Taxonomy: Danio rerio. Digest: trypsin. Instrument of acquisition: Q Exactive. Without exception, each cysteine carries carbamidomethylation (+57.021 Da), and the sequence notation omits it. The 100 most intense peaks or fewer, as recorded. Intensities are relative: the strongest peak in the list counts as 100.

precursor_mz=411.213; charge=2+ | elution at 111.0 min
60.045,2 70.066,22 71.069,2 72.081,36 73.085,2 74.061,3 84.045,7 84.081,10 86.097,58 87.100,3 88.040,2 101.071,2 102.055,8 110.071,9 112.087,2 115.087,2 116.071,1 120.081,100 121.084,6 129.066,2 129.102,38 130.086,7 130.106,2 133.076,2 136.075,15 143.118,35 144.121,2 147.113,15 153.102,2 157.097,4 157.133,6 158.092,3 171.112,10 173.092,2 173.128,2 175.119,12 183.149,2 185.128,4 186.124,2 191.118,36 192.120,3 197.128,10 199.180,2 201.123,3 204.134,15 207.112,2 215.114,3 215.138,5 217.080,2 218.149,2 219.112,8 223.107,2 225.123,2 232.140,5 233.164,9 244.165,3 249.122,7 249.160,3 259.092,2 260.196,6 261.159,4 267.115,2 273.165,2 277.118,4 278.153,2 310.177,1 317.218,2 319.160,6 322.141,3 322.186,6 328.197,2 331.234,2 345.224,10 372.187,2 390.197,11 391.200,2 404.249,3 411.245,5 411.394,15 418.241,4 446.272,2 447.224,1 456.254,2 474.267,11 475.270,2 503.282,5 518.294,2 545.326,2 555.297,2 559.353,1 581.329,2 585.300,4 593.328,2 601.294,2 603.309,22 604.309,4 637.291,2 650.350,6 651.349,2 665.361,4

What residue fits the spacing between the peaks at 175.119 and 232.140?
That is a gap of 57.021, so it matches glycine (G) (residue mass 57.021).

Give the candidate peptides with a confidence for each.
* AFEELGR	almost certain

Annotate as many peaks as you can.
175.12 y_1, 232.14 y_2, 345.22 y_3, 474.27 y_4, 603.31 y_5, 219.11 b_2, 158.09 y_1-NH3, 215.11 y_2-NH3, 328.20 y_3-NH3, 456.25 y_4-H2O, 585.30 y_5-H2O, 191.12 a_2, 84.05 Imm-E-H2O, 86.10 Imm-L/I, 102.06 Imm-E, 112.09 Imm-R-NH3, 120.08 Imm-F, 87.10 Imm-L/I isotope, 121.08 Imm-F isotope, 192.12 a_2 isotope, 475.27 y_4 isotope, 604.31 y_5 isotope
Probably co-isolated: AVFLADGK, charge 2, m/z 410.73; its peaks: 147.11 y_1, 171.11 b_2, 204.13 y_2, 319.16 y_3, 390.20 y_4, 503.28 y_5, 650.35 y_6